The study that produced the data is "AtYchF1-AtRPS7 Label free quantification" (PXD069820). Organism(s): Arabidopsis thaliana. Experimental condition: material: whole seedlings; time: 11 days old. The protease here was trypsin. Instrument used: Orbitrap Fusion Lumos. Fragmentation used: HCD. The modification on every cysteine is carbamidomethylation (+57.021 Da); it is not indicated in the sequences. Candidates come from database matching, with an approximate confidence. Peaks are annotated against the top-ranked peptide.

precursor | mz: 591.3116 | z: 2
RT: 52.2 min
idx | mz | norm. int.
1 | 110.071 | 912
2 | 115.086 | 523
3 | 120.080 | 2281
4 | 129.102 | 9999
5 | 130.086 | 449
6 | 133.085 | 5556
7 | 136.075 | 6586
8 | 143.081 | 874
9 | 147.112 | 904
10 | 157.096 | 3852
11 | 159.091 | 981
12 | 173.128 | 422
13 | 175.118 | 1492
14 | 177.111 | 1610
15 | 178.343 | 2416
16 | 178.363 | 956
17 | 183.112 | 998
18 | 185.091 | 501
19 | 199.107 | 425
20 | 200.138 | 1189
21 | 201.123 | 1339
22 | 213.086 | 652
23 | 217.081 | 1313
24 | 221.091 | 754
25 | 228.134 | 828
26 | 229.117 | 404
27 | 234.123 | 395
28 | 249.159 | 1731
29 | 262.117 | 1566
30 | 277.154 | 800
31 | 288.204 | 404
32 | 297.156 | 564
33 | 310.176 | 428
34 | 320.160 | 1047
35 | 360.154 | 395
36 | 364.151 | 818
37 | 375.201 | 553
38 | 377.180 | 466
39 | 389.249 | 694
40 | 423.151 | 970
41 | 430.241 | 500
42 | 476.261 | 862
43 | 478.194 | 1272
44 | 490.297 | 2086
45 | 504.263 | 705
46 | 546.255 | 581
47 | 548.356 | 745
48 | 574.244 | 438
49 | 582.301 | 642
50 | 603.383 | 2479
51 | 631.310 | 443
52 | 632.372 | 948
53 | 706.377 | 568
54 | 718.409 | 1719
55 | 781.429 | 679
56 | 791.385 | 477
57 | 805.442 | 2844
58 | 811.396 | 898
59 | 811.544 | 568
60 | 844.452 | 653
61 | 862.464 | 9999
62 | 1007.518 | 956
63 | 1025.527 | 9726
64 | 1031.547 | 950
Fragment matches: y1 +R 175.118; y2 +L 288.204; y3 +T 389.249; y4 +T 490.297; y5 +I 603.383; y6 +D 718.409; y7 +S 805.442; y8 +G 862.464; y9 +Y 1025.527; b1 +[Carbamyl]-I 157.096; b2 +Y 320.160; b3 +G 377.180; b9 1007.518; y8-18 844.452; y9-18^2+ 504.263; a1 129.102; precursor-18^2+ 582.301; int DI-28 201.123; int YG 221.091; int DI 229.117; int YGSD 423.151; Y immonium 136.075
Candidates:
#1 [Carbamyl]-IYGSDITTLR [0.90]
Elemental formula: C51H84N14O18
Calculated monoisotopic mass: 1180.6088 Da
Share of listed intensity explained: 59%
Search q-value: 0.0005
Precursor neutral mass: 1180.609 Da